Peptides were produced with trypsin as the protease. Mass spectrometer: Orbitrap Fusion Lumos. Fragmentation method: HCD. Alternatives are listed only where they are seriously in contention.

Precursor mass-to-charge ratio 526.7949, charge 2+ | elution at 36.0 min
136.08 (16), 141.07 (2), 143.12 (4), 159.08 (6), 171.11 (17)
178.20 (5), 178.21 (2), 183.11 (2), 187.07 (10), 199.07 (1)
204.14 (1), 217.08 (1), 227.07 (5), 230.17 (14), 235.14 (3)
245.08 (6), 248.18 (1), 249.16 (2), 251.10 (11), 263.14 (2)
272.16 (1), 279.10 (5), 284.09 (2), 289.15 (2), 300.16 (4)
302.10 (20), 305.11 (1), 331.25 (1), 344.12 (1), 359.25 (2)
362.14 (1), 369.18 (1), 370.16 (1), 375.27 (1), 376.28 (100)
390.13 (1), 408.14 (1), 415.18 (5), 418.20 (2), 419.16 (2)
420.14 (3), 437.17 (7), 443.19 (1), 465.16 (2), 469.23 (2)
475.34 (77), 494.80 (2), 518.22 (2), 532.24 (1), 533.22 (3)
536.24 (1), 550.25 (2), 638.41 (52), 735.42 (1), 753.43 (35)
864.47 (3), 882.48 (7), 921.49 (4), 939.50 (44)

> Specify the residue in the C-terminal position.
Lysine (K)

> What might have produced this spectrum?
* IGEDYVK[+229.1629]: very high

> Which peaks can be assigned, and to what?
376.28,y(1)
475.34,y(2)
638.41,y(3)
939.50,y(6)
753.43,y(4)
302.10,internal-GED
171.11,b(2)
136.08,Imm-Y
230.17,intact tag
251.10,internal-DY-CO
187.07,internal-GE
882.48,y(5)
245.08,internal-ED
159.08,internal-GE-CO
415.18,b(4)
279.10,internal-DY
227.07,internal-ED-H2O
921.49,y(6)-H2O
300.16,b(3)
143.12,a(2)
235.14,internal-YV-CO
864.47,y(5)-H2O
465.16,internal-GEDY
284.09,internal-GED-H2O
359.25,y(1)-NH3
263.14,internal-YV
217.08,internal-ED-CO
735.42,y(4)-H2O
390.13,internal-EDY-H2O
408.14,internal-EDY
272.16,a(3)